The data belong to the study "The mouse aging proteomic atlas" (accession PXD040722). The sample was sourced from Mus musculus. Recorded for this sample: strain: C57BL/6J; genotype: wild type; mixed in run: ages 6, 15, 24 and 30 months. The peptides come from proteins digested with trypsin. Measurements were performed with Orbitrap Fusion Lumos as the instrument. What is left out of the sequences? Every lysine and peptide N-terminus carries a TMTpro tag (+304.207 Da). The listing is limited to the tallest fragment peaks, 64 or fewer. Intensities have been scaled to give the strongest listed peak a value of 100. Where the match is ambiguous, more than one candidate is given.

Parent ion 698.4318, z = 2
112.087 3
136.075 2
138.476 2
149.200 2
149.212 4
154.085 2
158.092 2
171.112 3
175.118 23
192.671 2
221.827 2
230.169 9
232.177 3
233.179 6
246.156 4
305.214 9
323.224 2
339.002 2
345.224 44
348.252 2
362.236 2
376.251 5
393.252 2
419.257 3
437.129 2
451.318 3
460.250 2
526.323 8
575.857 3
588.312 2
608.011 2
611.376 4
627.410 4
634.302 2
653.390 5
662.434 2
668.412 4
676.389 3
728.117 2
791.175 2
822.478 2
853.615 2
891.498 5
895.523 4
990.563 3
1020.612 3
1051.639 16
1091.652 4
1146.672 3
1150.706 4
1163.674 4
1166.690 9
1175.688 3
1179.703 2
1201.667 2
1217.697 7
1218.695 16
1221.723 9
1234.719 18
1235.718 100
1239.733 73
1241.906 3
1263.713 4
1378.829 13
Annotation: {"175.118": "y1", "246.156": "y2", "345.224": "y3", "460.250": "y4", "588.312": "y5", "1020.612": "y6", "376.251": "b1", "1051.639": "b4", "526.323": "b4(2+)", "1150.706": "b5", "575.857": "b5(2+)", "611.376": "b6(2+)", "158.092": "y1-NH3", "348.252": "a1", "112.087": "R-NH3 immonium", "305.214": "tag ion"}
Proposed sequence: AKQDVAR [firm, 98%]
PTMs: only the fixed ones; Calculated mass: 1394.8491 Da; Precursor mass error: -0.0 ppm; Matched intensity: 27%; Stretches of unproven order: none